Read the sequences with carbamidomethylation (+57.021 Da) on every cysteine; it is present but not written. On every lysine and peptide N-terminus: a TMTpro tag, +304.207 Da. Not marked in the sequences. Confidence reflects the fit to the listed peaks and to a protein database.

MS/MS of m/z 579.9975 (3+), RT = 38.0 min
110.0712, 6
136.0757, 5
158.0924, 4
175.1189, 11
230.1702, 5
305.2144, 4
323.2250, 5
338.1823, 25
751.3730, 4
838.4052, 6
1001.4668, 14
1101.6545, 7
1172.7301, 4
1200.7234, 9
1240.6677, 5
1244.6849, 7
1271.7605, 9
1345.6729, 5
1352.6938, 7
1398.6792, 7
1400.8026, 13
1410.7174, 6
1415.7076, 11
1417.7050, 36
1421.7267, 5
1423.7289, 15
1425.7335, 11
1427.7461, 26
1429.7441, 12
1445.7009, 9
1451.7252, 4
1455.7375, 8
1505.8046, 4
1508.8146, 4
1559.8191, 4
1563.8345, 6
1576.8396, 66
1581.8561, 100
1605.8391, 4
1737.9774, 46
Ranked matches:
  KYSGGVAEYR (prob. 99%)
Precursor error: +0.0 ppm
Explained intensity: 30%
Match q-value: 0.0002
Source protein: GMP reductase (Gmpr2, A0A0G2JX25)
Protein positions: 277-286
Taxon: Rattus norvegicus
Neutral mass: 1736.971 Da
Peak identities:
* 136.08 = imm(Y)
* 158.09 = y1-NH3
* 175.12 = y1
* 305.21 = tag ion
* 338.18 = y2
* 751.37 = y7
* 838.41 = y8
* 1001.47 = y9
* 1101.65 = b5
* 1172.73 = a6
* 1200.72 = b6
* 1271.76 = b7
* 1400.80 = b8
* 1737.98 = parent

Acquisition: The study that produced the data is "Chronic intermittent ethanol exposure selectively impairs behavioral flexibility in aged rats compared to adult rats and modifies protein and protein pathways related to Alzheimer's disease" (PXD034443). The sample is from Rattus norvegicus. Digestion of the proteins employed trypsin. Analysis was carried out on Q Exactive HF.